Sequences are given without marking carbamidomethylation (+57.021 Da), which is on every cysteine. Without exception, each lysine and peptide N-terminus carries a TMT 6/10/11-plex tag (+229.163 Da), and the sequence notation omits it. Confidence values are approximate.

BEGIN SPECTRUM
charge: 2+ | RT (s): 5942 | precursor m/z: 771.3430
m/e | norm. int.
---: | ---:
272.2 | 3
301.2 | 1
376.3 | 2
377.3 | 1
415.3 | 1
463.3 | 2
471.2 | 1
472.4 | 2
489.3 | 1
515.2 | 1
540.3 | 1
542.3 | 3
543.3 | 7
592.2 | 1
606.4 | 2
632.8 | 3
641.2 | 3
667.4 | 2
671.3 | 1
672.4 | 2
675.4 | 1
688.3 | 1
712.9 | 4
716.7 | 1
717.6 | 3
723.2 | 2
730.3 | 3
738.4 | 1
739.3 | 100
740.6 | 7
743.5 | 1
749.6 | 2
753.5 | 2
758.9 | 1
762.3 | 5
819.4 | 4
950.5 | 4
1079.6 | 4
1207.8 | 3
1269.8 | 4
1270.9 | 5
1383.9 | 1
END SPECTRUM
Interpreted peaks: y(4) (463.3), y(6) (723.2), b(2) (489.3), b(5) (819.4), b(6) (950.5), b(7) (1079.6), b(8) (1207.8), b(2)-NH3 (472.4), a(1) (301.2), parent-H2O++ (762.3)
What it could be:
* VCQAMMEQGCV [probable, 90%]
Elemental formula: C58[13C]4H105N16[15N]O20S4
Error: +0.3 ppm
Share of listed intensity explained: 14%
Bonds covered: 5 of 10
Species: Paratrimastix pyriformis
Precursor neutral mass: 1540.671 Da
Residues whose order the peaks leave open: V1-C2, Q3-M5, G9-V11

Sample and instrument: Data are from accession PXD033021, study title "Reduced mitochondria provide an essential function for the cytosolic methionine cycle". Origin (species): Paratrimastix pyriformis. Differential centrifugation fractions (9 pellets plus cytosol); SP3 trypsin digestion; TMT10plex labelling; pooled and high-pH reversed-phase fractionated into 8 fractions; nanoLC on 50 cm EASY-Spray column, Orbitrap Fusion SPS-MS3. Sample details: material: cells; tmt channels: differential centrifugation subcellular fractions (LOPIT). Protein cleavage by trypsin. The mass spectrometer used was Orbitrap Fusion, with CID as the fragmentation method. Fragment masses are of low resolution, good to about 0.5 m/z.